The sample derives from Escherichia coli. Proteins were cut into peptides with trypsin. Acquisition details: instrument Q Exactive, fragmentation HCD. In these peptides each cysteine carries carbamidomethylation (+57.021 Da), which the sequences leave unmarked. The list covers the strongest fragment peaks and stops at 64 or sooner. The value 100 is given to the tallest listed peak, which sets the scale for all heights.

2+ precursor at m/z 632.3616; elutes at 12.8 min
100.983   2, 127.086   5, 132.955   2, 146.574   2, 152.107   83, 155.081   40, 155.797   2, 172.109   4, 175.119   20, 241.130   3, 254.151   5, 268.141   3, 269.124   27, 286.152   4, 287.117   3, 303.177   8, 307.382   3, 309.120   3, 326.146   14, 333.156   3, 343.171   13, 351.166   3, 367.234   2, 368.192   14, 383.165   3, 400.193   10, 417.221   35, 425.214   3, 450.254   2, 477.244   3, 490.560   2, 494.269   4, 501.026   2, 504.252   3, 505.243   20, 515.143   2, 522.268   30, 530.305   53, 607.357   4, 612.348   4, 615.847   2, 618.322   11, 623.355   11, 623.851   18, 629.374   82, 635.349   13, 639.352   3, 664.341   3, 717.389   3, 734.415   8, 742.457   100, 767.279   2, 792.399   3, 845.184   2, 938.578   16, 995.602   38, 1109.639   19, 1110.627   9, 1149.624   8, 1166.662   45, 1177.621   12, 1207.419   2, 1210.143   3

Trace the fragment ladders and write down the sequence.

Charge 2+ and m/z 632.3616 put the neutral mass of the precursor at 1262.709 Da.

y series | from C-terminus | start H2O + H+ (19.018):
y1 175.119: +156.101 = R
y2 303.177: +128.058 = Q
y3 417.221: +114.044 = N
y4 530.305: +113.084 = L/I
y5 629.374: +99.069 = V
y6 742.457: +113.083 = L/I
y? 938.578: +196.121 = a gap consistent with P + V
y? 995.602: +57.024 = G
y? 1109.639: +114.037 = N
y? 1166.662: +57.023 = G
Whole peptide (MH+) minus the last y ion: 97.05 = P

The b-ion series, read from the N-terminus, with a start of 1.007 (one proton):
b2 155.081: +154.074 = a gap consistent with G + P
b3 269.124: +114.043 = N
b4 326.146: +57.022 = G
b? 522.268: +196.122 = a gap consistent with P + V
b? 635.349: +113.081 = L/I
b? 734.415: +99.066 = V

From these steps alone: PGNG<gap 196.122>LVLNQR. Mass does not tell L from I, so L stands for either.

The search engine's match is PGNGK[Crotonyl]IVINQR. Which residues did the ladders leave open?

196.122 = K[Crotonyl] (calculated 196.121)
The whole peptide comes to 1262.710 Da, against 1262.709 measured.

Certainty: fairly confident, 90%
Fragment matches:
| m/z | ion |
|---|---|
| 175.119 | y1 +R |
| 303.177 | y2 +Q |
| 417.221 | y3 +N |
| 530.305 | y4 +I |
| 629.374 | y5 +V |
| 742.457 | y6 +I |
| 938.578 | y7 +K[Crotonyl] |
| 995.602 | y8 +G |
| 1109.639 | y9 +N |
| 1166.662 | y10 +G |
| 155.081 | b2 +PG |
| 269.124 | b3 +N |
| 326.146 | b4 +G |
| 522.268 | b5 +K[Crotonyl] |
| 635.349 | b6 +I |
| 734.415 | b7 +V |
| 286.152 | y2-NH3 |
| 400.193 | y3-NH3 |
| 612.348 | y5-NH3 |
| 309.120 | b4-NH3 |
| 504.252 | b5-H2O |
| 505.243 | b5-NH3 |
| 618.322 | b6-NH3 |
| 717.389 | b7-NH3 |
| 127.086 | a2 |
| 241.130 | a3 |
| 494.269 | a5 |
| 607.357 | a6 |
| 623.355 | prec-H2O^2 |
| 623.851 | prec-NH3^2 |
| 254.151 | int GK[Crotonyl] |
| 367.234 | int GK[Crotonyl]I |
| 368.192 | int NGK[Crotonyl] |
| 425.214 | int GNGK[Crotonyl] |